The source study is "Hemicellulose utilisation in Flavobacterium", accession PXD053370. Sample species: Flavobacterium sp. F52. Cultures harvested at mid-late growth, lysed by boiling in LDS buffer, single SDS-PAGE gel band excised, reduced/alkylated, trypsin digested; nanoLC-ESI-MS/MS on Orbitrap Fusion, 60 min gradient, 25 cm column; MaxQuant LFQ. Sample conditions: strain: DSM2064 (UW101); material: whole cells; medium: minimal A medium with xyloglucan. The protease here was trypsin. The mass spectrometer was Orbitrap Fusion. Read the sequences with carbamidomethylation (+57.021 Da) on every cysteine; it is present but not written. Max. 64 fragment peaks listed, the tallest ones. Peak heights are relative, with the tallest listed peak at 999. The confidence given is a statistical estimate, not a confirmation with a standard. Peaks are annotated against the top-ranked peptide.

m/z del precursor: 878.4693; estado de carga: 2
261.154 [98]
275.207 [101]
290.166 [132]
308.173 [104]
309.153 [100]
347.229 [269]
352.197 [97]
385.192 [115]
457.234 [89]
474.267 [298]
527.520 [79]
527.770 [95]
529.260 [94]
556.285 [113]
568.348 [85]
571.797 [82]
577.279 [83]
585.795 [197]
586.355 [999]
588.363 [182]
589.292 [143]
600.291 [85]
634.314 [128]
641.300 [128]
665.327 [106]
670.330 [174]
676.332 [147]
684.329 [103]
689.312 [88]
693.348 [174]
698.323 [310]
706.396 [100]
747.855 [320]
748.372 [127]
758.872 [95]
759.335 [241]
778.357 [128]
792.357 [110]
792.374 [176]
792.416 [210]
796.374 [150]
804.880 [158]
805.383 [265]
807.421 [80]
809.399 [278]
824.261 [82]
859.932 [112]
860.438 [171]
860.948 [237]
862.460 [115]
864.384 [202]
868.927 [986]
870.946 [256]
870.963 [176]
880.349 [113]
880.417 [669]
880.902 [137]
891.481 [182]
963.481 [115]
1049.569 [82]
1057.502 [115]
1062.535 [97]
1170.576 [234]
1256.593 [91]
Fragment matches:
| m/z | ion |
|---|---|
| 586.36 | y6+ |
| 347.23 | y3+ |
| 759.34 | b8+ |
| 1170.58 | b12+ |
| 585.80 | b12++ |
| 634.31 | b13++ |
| 385.19 | b4+ |
| 1057.50 | b11+ |
| 529.26 | b11++ |
| 568.35 | y6-H2O+ |
| 577.28 | b12-NH3++ |
Candidate: GRGNTGTDLNAIPAASIK
Confidence: fairly confident, 90%
Other candidates: nothing close
Mods: none
Chemical formula: C73H126N24O26
Calculated monoisotopic mass: 1754.9275 Da
Mass error: -2.0 ppm
Backbone bonds with an ion: 6 of 17
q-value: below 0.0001
Measured neutral mass: 1754.924 Da
Another precursor seems to contribute: HTIFGHVVSGMDNVNK, 2+, precursor 877.93. Ions: y2+ 261.15, b3+ 352.20, y4+ 474.27, b5+ 556.29, y5+ 589.29, b6+ 693.35, b7+ 792.42, y8+ 864.38, b8+ 891.48